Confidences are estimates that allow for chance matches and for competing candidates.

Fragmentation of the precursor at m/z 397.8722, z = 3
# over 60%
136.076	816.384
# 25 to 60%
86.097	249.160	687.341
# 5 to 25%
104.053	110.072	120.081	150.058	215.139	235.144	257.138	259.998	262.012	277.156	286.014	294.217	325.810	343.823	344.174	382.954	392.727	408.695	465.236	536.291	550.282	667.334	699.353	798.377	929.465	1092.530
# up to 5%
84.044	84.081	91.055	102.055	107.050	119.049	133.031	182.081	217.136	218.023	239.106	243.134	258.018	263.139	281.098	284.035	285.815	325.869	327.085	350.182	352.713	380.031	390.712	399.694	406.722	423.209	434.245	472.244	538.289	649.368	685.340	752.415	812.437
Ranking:
1) VYIEHRLMM [99%]
Mods: none | Chemical formula: C53H86N14O13S2 | Calculated mass: 1190.5940 Da | Bonds covered: 7 of 8 | From protein: DNA replication licensing factor MCM7 (MCM7, P33993) | Location: 101-109 | Measured neutral mass: 1190.595 Da
What each peak is:
| m/z | ion |
|---|---|
| 84.044 | immonium E-H2O |
| 86.097 | immonium L/I |
| 102.055 | immonium E |
| 104.053 | immonium M |
| 110.072 | immonium H |
| 136.076 | immonium Y |
| 150.058 | y1 |
| 215.139 | int(IE-CO) |
| 235.144 | a2 |
| 243.134 | int(IE) |
| 249.160 | int(YI-CO) |
| 263.139 | b2 |
| 277.156 | int(YI) |
| 281.098 | y2 |
| 344.174 | y5^2+ |
| 390.712 | b6-H2O^2+ |
| 399.694 | y6-H2O^2+ |
| 408.695 | y6^2+ |
| 423.209 | int(EHR) |
| 465.236 | y7^2+ |
| 536.291 | int(IEHR) |
| 538.289 | int(HRLM) |
| 550.282 | y4 |
| 687.341 | y5 |
| 798.377 | y6-H2O |
| 816.384 | y6 |
| 929.465 | y7 |
| 1092.530 | y8 |

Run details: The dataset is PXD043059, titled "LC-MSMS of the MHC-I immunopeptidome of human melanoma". Biological source: Homo sapiens. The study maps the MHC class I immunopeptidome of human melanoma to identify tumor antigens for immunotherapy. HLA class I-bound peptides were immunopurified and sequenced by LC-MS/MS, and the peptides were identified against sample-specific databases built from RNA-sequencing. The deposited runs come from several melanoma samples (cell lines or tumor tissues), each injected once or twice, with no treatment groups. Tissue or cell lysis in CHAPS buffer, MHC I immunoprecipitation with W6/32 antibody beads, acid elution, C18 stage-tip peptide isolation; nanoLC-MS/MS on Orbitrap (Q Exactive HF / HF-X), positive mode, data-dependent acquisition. The sample: extract: MHC class I immunoprecipitated peptides. Enzyme field: none; sample not digested.